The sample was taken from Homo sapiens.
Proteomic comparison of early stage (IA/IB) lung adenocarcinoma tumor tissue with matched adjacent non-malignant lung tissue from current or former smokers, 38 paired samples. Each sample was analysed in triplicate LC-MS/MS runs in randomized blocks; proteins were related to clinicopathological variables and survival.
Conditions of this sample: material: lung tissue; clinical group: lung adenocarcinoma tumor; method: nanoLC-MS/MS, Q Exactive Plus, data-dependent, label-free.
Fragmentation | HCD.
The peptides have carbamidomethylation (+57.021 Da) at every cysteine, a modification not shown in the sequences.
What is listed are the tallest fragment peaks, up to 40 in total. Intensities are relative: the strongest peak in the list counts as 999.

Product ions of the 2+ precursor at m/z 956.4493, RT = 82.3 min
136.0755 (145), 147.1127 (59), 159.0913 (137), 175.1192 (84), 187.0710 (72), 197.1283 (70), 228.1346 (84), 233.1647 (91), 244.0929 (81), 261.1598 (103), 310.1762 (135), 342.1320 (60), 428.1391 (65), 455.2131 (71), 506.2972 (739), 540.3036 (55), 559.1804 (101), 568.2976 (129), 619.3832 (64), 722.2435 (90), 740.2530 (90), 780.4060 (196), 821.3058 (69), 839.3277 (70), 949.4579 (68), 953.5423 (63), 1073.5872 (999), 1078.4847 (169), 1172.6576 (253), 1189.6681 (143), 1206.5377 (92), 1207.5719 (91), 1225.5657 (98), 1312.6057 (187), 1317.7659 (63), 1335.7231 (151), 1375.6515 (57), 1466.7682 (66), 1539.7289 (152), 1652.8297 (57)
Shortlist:
#1 DGEGSMYVPEDLLPVYK [0.90]
Mods: none | Mass error: -6.9 ppm | Explained intensity: 64% | Bonds covered: 8 of 16 | Protein match: Pyridoxal kinase (PDXK, O00764) | Location: 121-137 | Organism: Homo sapiens | Order taken from the database: D1-S5, P9-L12, P14-V15
Peak annotations:
y1: 147.1127
y2: 310.1762
y4: 506.2972
y5: 619.3832
y9: 1073.5872
y10: 1172.6576
y11: 1335.7231
y12: 1466.7682
b7: 740.2530
b8: 839.3277
b5-H2O: 428.1391
b6-H2O: 559.1804
b7-H2O: 722.2435
b8-H2O: 821.3058
internal GE: 187.0710
internal VP: 197.1283
internal GEG: 244.0929
internal PED: 342.1320
internal PEDL: 455.2131
internal PEDLL: 568.2976
immonium Y: 136.0755